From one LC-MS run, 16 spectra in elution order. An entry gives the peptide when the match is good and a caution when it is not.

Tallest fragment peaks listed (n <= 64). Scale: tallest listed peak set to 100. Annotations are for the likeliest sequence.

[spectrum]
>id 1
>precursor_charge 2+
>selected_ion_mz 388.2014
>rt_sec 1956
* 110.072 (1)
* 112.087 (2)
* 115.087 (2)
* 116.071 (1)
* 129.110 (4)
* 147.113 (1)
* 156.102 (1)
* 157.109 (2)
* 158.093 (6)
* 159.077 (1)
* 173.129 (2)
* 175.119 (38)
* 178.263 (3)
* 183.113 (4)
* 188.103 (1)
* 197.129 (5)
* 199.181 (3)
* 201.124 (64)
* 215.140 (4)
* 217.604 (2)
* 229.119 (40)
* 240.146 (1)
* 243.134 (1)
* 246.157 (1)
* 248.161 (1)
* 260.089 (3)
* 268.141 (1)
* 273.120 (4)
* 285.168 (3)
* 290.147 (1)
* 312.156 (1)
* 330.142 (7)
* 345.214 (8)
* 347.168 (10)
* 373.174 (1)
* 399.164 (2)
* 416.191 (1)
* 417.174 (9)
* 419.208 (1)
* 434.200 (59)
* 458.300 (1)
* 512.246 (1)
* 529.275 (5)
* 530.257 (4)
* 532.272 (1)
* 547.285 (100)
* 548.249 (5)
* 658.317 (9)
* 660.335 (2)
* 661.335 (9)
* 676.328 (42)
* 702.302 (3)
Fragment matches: y1 at 175.119; y2 at 290.147; y3 at 347.168; y4 at 434.200; y4(2+) at 217.604; y5 at 547.285; y6 at 676.328; b2 at 229.119; y1-H2O at 157.109; y1-NH3 at 158.093; y2-NH3 at 273.120; y3-NH3 at 330.142; y4-H2O at 416.191; y4-NH3 at 417.174; y5-H2O at 529.275; y5-NH3 at 530.257; y6-H2O at 658.317; a2 at 201.124; internal EI-CO at 215.140; internal EI at 243.134; internal SGD at 260.089; internal ISGD at 373.174; imm. R-NH3 at 112.087
Ranking:
#1 VEISGDR, probability 0.98
PTMs: none | Calculated mass: 774.3872 Da | Measured neutral mass: 774.388 Da | Order not fixed by the main ion series: none

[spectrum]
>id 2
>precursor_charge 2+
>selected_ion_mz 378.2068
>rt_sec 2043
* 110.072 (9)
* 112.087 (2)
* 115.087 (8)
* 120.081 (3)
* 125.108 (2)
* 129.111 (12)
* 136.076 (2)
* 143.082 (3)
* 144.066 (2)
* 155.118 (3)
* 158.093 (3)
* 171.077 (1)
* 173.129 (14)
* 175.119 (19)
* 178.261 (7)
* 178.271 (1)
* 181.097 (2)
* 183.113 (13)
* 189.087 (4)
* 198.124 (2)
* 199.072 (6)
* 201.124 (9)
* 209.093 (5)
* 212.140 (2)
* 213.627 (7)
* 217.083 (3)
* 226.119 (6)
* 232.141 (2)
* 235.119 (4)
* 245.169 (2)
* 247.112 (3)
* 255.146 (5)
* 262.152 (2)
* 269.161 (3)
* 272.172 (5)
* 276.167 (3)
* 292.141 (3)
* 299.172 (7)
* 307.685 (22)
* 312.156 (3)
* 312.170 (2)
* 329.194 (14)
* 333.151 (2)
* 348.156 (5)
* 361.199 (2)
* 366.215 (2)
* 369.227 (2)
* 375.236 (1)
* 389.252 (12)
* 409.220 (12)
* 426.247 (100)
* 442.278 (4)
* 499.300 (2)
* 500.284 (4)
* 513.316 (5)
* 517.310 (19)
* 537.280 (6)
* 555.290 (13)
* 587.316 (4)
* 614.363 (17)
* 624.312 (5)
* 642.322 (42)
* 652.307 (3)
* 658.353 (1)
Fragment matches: y1 at 175.119; y2 at 272.172; y3 at 329.194; y4 at 426.247; y4(2+) at 213.627; y5 at 555.290; y6 at 642.322; b2 at 201.124; y1-NH3 at 158.093; y2-NH3 at 255.146; y3-NH3 at 312.170; y4-NH3 at 409.220; y5-H2O at 537.280; y6-H2O at 624.312; b2-H2O at 183.113; b3-H2O at 312.156; a2 at 173.129; internal SE-CO at 189.087; internal SE-H2O at 199.072; internal SE at 217.083; imm. R-NH3 at 112.087
Ranking:
#1 LSEPGPR, probability 0.98
PTMs: none | Calculated mass: 754.3974 Da | Measured neutral mass: 754.399 Da | Order not fixed by the main ion series: none

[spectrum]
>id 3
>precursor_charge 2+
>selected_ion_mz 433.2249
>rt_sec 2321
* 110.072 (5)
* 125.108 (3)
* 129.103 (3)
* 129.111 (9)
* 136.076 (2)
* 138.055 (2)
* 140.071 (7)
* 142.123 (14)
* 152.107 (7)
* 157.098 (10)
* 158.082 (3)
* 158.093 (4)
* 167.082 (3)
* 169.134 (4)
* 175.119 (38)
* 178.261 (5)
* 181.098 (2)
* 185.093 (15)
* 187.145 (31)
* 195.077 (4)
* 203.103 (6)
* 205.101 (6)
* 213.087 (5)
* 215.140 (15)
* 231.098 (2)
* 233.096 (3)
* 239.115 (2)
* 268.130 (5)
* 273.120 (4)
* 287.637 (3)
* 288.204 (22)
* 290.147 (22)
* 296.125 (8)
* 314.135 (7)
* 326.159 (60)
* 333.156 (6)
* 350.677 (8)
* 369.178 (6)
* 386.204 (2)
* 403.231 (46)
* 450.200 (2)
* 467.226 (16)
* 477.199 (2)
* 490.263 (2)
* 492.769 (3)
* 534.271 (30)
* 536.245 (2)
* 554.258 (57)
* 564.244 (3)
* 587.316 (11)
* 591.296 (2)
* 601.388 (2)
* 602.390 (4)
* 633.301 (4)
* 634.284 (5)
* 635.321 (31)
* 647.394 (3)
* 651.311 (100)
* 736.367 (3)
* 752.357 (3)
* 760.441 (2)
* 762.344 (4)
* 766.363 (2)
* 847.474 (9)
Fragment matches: y1 at 175.119; y3 at 467.226; y4 at 554.258; y5 at 651.311; y5(2+) at 326.159; y6 at 752.357; b2 at 215.140; y1-NH3 at 158.093; y3-NH3 at 450.200; y4-H2O at 536.245; y5-H2O at 633.301; y5-NH3 at 634.284; a2 at 187.145; internal PS-CO at 157.098; internal PS-H2O at 167.082; internal PS at 185.093; internal PSYE at 477.199; imm. Y at 136.076
Ranking:
#1 LTPSYER, probability 0.90
PTMs: none | Calculated mass: 864.4341 Da | Measured neutral mass: 864.435 Da | Order not fixed by the main ion series: Y5-E6

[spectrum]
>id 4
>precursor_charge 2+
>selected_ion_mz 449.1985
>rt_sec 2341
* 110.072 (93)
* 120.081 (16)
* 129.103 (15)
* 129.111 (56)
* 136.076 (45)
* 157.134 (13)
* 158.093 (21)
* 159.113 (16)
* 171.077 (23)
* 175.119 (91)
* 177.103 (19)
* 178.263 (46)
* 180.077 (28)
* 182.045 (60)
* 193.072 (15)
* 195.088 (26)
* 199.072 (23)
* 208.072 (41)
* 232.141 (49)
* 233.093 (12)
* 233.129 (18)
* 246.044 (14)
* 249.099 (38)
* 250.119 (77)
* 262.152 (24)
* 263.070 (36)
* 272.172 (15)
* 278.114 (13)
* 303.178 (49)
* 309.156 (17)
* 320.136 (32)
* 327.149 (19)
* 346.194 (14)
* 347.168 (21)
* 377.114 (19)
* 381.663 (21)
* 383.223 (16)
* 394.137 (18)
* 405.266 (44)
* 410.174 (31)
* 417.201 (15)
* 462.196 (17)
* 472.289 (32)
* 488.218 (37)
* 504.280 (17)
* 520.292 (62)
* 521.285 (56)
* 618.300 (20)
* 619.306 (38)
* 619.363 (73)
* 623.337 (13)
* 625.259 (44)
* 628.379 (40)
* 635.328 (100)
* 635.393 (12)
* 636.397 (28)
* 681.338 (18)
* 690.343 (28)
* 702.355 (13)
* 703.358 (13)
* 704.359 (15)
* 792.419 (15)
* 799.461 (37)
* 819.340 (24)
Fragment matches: y1 at 175.119; y2 at 232.141; y3 at 303.178; y5 at 521.285; y6 at 635.328; b2 at 263.070; b3 at 377.114; y1-NH3 at 158.093; y6-NH3 at 618.300; b2-CH4SO at 199.072; precursor-CH4SO(2+) at 417.201; imm. F at 120.081
Ranking:
#1 DM(ox)NAFAGR, probability 0.75
Measured neutral mass: 896.382 Da

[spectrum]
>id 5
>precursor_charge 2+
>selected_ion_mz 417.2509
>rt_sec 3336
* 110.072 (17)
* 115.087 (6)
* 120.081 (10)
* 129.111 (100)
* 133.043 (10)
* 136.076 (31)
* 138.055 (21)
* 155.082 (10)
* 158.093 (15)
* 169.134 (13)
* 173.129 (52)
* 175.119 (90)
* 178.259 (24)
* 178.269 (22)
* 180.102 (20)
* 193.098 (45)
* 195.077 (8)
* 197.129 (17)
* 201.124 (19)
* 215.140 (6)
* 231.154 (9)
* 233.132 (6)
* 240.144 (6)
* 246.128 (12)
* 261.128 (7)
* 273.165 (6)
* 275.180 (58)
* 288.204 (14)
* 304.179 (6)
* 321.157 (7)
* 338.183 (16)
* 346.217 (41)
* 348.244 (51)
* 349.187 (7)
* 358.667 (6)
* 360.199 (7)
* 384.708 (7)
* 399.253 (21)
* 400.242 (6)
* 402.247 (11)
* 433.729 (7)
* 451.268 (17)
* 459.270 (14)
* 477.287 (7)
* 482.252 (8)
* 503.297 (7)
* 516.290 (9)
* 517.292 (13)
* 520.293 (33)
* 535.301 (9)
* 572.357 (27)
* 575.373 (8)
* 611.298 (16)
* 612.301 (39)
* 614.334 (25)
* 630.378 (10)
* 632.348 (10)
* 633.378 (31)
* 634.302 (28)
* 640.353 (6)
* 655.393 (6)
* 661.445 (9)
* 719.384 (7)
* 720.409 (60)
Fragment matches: none made
Ranking: no reliable match
Measured neutral mass: 832.487 Da

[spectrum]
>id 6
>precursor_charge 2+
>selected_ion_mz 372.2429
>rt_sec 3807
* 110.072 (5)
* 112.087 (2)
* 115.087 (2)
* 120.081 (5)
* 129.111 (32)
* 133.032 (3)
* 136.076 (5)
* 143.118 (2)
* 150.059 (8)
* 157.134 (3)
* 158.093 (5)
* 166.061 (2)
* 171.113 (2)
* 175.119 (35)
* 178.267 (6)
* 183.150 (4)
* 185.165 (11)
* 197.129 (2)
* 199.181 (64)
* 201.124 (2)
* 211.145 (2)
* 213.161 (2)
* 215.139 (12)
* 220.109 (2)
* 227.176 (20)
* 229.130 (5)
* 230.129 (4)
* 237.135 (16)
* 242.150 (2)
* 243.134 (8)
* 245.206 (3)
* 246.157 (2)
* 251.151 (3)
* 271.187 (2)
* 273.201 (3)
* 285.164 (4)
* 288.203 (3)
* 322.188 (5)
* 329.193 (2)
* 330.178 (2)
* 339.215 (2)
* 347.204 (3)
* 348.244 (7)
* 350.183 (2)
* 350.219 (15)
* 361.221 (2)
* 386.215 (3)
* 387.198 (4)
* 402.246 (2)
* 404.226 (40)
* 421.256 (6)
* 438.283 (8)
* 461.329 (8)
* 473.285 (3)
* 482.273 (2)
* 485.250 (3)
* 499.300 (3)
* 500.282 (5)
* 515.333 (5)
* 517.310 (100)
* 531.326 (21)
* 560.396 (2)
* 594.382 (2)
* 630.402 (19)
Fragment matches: y1 at 175.119; y2 at 246.157; y3 at 347.204; y4 at 404.226; y5 at 517.310; b2 at 227.176; y1-NH3 at 158.093; y2-NH3 at 229.130; y3-H2O at 329.193; y3-NH3 at 330.178; y4-H2O at 386.215; y4-NH3 at 387.198; y5-H2O at 499.300; y5-NH3 at 500.282; a2 at 199.181; internal LG-CO at 143.118; internal LG at 171.113; imm. R-NH3 at 112.087
Ranking:
#1 LLLGTAR, probability 0.98
PTMs: none | Calculated mass: 742.4701 Da | Measured neutral mass: 742.471 Da | Order not fixed by the main ion series: none

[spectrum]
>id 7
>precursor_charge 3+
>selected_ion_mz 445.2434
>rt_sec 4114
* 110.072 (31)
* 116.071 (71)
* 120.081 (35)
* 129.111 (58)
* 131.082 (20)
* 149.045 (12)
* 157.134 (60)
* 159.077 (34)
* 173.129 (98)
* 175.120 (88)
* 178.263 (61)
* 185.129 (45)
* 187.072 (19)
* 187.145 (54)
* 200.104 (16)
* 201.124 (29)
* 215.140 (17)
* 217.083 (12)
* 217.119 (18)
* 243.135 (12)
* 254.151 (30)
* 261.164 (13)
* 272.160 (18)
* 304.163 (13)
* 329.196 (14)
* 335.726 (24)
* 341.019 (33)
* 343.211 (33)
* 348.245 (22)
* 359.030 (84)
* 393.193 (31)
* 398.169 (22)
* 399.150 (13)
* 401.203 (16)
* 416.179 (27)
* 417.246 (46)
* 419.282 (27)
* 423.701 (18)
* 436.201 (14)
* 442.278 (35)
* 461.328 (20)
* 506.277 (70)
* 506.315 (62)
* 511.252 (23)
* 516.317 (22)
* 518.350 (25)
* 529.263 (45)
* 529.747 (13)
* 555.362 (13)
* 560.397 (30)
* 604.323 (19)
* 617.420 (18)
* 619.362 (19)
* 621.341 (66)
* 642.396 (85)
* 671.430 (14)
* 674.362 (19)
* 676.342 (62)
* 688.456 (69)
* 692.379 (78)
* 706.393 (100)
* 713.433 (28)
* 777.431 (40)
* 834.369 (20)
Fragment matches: none made
Ranking: no peptide assigned
Measured neutral mass: 1332.708 Da

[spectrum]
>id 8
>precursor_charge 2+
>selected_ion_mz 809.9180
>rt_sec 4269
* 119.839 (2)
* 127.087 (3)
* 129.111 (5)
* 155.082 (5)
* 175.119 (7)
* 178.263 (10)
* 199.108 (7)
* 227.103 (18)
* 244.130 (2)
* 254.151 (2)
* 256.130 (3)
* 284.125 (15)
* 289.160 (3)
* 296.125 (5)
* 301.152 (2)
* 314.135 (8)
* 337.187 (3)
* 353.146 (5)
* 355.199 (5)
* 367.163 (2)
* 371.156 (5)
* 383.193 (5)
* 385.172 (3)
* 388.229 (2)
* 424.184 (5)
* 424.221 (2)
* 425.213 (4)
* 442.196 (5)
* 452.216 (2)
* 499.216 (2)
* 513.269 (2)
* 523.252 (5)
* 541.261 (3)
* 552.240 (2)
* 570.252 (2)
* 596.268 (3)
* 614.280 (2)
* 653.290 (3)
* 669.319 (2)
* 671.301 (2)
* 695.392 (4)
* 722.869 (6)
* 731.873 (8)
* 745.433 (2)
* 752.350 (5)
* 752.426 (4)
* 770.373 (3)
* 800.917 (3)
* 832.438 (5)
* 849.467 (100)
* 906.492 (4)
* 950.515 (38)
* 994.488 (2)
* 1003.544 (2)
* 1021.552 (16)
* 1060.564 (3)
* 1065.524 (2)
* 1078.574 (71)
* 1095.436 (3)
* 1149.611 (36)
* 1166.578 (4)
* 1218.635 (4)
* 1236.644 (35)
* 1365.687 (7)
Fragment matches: none made
Ranking: none found
Measured neutral mass: 1617.821 Da

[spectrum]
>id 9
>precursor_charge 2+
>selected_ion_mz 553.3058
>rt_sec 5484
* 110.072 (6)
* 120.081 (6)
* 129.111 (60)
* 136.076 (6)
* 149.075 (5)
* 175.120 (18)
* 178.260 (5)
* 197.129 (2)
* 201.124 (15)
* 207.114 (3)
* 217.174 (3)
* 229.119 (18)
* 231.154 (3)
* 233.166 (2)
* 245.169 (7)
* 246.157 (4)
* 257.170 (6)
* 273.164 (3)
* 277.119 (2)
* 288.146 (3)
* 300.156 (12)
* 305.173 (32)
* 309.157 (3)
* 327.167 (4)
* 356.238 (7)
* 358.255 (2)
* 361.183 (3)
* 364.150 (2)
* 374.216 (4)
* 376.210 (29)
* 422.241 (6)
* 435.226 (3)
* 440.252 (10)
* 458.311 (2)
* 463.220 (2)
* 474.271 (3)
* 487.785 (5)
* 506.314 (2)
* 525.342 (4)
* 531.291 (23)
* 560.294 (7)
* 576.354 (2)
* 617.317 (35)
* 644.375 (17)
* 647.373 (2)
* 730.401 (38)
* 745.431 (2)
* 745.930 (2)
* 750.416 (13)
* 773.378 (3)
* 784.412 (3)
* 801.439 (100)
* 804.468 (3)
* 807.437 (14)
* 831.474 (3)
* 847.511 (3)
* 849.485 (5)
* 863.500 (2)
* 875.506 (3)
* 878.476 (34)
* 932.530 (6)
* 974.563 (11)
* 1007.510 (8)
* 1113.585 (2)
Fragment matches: none made
Ranking: no reliable match
Measured neutral mass: 1104.597 Da
Several fragments fit a peptide of similar m/z: VEAYIGIADR (2+, m/z 553.80): y1 at 175.120; b2 at 229.119; b3 at 300.156; y3 at 361.183; b4 at 463.220; y4 at 474.271; y5 at 531.291; y6 at 644.375; y7 at 807.437; y8 at 878.476; y9 at 1007.510

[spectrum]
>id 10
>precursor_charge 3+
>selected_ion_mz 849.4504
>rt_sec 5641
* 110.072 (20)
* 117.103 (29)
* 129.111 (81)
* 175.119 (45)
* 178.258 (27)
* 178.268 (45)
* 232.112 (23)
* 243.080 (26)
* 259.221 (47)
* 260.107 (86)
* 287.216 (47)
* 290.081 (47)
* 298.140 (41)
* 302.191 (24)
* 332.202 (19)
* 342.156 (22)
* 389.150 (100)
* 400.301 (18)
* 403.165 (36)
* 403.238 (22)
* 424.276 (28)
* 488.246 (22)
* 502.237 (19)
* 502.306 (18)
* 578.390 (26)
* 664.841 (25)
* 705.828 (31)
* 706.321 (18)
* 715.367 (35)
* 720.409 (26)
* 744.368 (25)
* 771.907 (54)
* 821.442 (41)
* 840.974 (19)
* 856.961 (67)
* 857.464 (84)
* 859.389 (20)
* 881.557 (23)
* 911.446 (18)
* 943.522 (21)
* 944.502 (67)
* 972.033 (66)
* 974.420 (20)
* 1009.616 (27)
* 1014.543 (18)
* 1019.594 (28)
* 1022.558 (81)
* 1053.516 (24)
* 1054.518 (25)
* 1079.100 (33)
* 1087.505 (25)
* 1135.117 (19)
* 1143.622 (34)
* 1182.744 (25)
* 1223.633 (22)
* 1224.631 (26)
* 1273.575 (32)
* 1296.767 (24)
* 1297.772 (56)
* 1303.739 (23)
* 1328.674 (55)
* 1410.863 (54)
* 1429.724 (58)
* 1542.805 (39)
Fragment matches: none made
Ranking: not identified
Measured neutral mass: 2545.329 Da

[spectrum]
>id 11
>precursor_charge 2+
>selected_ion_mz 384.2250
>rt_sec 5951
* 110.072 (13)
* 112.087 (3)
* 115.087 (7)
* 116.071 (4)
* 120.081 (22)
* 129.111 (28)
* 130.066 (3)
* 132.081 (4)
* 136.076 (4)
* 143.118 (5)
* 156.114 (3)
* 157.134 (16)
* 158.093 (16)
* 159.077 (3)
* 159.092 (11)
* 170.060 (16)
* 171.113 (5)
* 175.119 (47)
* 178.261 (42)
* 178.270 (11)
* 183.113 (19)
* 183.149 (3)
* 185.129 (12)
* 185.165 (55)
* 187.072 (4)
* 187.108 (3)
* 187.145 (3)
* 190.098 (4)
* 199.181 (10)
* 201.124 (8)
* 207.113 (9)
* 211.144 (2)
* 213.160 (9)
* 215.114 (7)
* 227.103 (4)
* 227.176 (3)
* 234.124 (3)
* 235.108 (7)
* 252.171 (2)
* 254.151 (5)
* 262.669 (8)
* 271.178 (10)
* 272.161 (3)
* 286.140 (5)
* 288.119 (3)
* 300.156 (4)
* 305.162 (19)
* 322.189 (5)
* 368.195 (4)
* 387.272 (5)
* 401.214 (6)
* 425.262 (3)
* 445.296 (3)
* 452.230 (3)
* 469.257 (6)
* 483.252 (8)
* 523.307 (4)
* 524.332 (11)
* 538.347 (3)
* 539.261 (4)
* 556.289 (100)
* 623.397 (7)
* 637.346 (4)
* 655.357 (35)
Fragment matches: none made
Ranking: no confident match
Measured neutral mass: 766.435 Da

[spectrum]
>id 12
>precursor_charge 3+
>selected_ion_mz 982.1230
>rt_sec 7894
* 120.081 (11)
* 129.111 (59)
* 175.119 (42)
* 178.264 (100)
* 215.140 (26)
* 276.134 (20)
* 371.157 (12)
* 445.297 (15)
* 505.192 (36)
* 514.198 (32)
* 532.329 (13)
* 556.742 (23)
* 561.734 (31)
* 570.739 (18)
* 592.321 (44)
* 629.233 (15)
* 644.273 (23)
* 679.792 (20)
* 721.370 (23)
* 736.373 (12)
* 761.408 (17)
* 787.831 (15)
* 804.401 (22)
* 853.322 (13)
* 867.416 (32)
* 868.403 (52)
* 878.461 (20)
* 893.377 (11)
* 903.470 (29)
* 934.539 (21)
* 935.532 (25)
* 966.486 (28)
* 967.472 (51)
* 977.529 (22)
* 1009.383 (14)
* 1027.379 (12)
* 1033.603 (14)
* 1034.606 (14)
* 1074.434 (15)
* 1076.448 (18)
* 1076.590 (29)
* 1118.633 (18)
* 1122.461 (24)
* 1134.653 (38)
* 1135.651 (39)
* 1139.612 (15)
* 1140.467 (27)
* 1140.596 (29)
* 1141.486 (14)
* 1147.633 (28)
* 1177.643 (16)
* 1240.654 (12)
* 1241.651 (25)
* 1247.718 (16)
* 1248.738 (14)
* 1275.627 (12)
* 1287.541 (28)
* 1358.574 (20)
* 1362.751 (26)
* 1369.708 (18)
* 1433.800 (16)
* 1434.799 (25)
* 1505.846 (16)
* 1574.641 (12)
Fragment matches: none made
Ranking: none found
Measured neutral mass: 2943.347 Da

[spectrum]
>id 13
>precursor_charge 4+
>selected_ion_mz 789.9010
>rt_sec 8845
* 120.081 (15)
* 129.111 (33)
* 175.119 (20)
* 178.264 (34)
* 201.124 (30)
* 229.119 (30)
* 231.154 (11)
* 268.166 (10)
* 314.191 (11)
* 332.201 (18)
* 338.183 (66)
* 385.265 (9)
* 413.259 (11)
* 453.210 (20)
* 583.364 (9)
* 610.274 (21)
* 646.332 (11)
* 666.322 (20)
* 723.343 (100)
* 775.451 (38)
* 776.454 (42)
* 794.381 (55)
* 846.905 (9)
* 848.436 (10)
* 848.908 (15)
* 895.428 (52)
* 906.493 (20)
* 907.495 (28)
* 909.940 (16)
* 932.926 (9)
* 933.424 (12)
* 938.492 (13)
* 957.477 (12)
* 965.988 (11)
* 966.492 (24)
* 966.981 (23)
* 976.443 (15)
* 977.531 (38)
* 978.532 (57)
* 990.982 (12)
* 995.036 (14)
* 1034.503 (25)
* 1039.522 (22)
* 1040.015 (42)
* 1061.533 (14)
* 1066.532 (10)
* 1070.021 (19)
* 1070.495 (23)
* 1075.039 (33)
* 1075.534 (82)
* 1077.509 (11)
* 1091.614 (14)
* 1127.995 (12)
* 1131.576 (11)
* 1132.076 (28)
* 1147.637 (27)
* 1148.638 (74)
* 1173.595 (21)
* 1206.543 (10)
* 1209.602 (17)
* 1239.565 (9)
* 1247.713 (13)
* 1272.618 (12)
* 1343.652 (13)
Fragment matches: none made
Ranking: no peptide assigned
Measured neutral mass: 3155.575 Da

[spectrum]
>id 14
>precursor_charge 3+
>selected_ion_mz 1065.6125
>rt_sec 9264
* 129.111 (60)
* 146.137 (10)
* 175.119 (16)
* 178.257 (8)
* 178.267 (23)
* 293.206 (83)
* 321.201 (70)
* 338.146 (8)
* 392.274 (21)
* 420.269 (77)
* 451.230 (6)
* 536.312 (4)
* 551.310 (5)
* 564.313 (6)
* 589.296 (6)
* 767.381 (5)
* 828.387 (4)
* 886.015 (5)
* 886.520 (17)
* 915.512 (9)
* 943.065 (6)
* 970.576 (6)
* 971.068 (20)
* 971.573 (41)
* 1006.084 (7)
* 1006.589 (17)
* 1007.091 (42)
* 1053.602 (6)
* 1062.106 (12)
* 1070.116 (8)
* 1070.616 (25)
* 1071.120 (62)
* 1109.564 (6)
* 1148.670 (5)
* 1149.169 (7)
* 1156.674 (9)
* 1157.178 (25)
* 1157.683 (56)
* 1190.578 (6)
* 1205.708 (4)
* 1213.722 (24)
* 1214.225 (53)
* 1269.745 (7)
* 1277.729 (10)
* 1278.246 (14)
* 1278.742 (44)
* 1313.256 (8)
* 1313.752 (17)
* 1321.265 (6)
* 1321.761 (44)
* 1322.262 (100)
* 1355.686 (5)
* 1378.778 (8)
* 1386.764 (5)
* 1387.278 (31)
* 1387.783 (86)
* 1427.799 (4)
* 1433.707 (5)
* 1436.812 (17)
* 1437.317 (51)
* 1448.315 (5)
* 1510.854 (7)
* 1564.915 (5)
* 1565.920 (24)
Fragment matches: none made
Ranking: no peptide assigned
Measured neutral mass: 3193.816 Da

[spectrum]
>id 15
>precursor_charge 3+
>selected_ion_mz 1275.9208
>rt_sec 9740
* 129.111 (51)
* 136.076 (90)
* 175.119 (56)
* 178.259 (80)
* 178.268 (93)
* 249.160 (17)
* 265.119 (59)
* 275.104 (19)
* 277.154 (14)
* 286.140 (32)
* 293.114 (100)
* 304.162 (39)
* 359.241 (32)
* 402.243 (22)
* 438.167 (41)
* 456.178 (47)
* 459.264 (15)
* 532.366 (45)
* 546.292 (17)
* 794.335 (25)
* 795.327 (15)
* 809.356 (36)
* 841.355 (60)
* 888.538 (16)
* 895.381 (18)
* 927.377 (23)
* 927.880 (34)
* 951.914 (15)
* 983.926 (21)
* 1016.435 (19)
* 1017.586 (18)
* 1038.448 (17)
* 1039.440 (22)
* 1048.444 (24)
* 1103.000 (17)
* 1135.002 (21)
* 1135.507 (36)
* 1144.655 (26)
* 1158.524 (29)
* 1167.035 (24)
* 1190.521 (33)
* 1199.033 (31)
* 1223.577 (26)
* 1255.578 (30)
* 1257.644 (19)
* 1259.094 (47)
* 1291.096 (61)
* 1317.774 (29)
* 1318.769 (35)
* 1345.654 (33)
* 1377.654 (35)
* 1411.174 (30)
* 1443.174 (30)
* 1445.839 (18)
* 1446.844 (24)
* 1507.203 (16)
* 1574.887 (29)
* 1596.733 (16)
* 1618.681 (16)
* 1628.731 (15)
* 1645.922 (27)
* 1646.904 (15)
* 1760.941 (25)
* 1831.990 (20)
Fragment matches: none made
Ranking: not identified
Measured neutral mass: 3824.741 Da

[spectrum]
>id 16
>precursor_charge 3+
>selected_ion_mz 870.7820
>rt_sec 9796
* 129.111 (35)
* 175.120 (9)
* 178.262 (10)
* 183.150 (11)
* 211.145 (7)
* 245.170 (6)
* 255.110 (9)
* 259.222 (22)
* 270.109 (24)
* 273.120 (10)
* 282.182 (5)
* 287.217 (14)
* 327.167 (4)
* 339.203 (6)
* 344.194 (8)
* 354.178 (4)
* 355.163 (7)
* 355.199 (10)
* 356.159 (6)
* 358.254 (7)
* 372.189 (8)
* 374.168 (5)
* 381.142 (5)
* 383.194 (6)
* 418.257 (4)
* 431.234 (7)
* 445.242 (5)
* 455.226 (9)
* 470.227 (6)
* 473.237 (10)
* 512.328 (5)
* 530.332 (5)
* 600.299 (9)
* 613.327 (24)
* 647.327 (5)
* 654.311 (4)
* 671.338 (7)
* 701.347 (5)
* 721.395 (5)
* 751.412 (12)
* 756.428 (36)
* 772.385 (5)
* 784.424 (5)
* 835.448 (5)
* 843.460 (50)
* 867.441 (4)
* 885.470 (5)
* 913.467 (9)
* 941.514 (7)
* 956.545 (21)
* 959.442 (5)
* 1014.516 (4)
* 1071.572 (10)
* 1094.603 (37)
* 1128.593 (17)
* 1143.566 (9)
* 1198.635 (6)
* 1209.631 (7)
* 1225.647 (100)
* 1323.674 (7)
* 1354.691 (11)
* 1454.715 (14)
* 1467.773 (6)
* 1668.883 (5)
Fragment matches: y1 at 175.120; y4 at 530.332; y6 at 756.428; y7 at 843.460; y8 at 956.545; y9 at 1071.572; y10 at 1128.593; y11 at 1225.647; y11(2+) at 613.327; y12 at 1354.691; y13 at 1467.773; b4 at 273.120; b5 at 372.189; b6 at 473.237; b11 at 959.442; b13 at 1143.566; b4-H2O at 255.110; b5-H2O at 354.178; b6-H2O at 455.226; a5 at 344.194; a6 at 445.242; internal PGD at 270.109; internal PGDI at 383.194; internal PGDIS at 470.227; internal PSSTNL at 600.299
Ranking:
#1 GGSAVTPSSTNLALEPGDISPEELIR, probability 0.99
PTMs: none | Calculated mass: 2609.3184 Da | Measured neutral mass: 2609.324 Da | Order not fixed by the main ion series: G1-A4, P7-N11, L12-A13, P21-E22, E23-I25

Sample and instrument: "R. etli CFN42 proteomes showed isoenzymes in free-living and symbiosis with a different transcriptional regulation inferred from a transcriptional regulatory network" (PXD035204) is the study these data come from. Organism of origin: Rhizobium etli CFN 42. Cleaved with trypsin. Measured on LTQ (HCD).